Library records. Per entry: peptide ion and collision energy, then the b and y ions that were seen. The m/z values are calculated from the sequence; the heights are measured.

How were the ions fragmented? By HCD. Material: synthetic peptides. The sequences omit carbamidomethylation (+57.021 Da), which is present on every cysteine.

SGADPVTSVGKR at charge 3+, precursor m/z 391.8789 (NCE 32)
m_z=145.061 rel=370 annotation=b2
m_z=175.119 rel=150 annotation=y1
m_z=216.098 rel=100 annotation=b3
m_z=230.156 rel=10 annotation=y4(2+)
m_z=273.672 rel=20 annotation=y5(2+)
m_z=303.214 rel=20 annotation=y2
m_z=324.195 rel=60 annotation=y6(2+)
m_z=331.125 rel=100 annotation=b4
m_z=360.235 rel=190 annotation=y3
m_z=373.730 rel=40 annotation=y7(2+)
m_z=422.256 rel=410 annotation=y8(2+)
m_z=428.178 rel=80 annotation=b5
m_z=459.304 rel=120 annotation=y4
m_z=479.769 rel=60 annotation=y9(2+)
m_z=527.246 rel=30 annotation=b6
m_z=546.336 rel=350 annotation=y5
m_z=647.383 rel=1000 annotation=y6
m_z=746.452 rel=230 annotation=y7
m_z=843.505 rel=140 annotation=y8
m_z=958.532 rel=10 annotation=y9

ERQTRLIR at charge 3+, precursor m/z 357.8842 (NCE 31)
m_z=175.119 rel=760 annotation=y1
m_z=201.147 rel=42 annotation=y3(2+)
m_z=279.198 rel=99 annotation=y4(2+)
m_z=286.151 rel=197 annotation=b2
m_z=288.203 rel=591 annotation=y2
m_z=329.722 rel=507 annotation=y5(2+)
m_z=336.183 rel=521 annotation=b5(2+)
m_z=392.725 rel=239 annotation=b6(2+)
m_z=393.751 rel=1000 annotation=y6(2+)
m_z=401.287 rel=802 annotation=y3
m_z=414.210 rel=113 annotation=b3
m_z=449.267 rel=254 annotation=b7(2+)
m_z=515.257 rel=141 annotation=b4

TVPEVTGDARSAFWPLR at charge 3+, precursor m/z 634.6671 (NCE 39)
m_z=175.119 rel=460 annotation=y1
m_z=201.123 rel=230 annotation=b2
m_z=288.203 rel=60 annotation=y2
m_z=385.256 rel=160 annotation=y3
m_z=516.791 rel=30 annotation=y8(2+)
m_z=552.309 rel=1000 annotation=y9(2+)
m_z=557.280 rel=20 annotation=b11(2+)
m_z=571.335 rel=80 annotation=y4
m_z=638.333 rel=100 annotation=y11(2+)
m_z=666.333 rel=40 annotation=b13(2+)
m_z=688.857 rel=300 annotation=y12(2+)
m_z=718.404 rel=60 annotation=y5
m_z=738.391 rel=650 annotation=y13(2+)
m_z=789.441 rel=60 annotation=y6
m_z=802.913 rel=450 annotation=y14(2+)
m_z=851.439 rel=490 annotation=y15(2+)
m_z=870.420 rel=20 annotation=b9
m_z=876.473 rel=150 annotation=y7

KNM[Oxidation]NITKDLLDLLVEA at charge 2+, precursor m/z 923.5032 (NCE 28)
m_z=219.098 rel=53 annotation=y2
m_z=318.166 rel=88 annotation=y3
m_z=390.181 rel=35 annotation=b3
m_z=431.250 rel=35 annotation=y4
m_z=504.223 rel=18 annotation=b4
m_z=537.784 rel=35 annotation=b9(2+)
m_z=544.334 rel=35 annotation=y5
m_z=594.326 rel=70 annotation=b10(2+)
m_z=617.308 rel=193 annotation=b5
m_z=651.840 rel=316 annotation=b11(2+)
m_z=708.382 rel=702 annotation=b12(2+)
m_z=718.355 rel=105 annotation=b6
m_z=764.924 rel=1000 annotation=b13(2+)
m_z=814.458 rel=877 annotation=b14(2+)
m_z=846.450 rel=53 annotation=b7
m_z=878.979 rel=474 annotation=b15(2+)
m_z=961.477 rel=70 annotation=b8
m_z=1074.561 rel=70 annotation=b9
m_z=1187.645 rel=70 annotation=b10
m_z=1229.699 rel=18 annotation=y11
m_z=1302.672 rel=70 annotation=b11
m_z=1415.756 rel=18 annotation=b12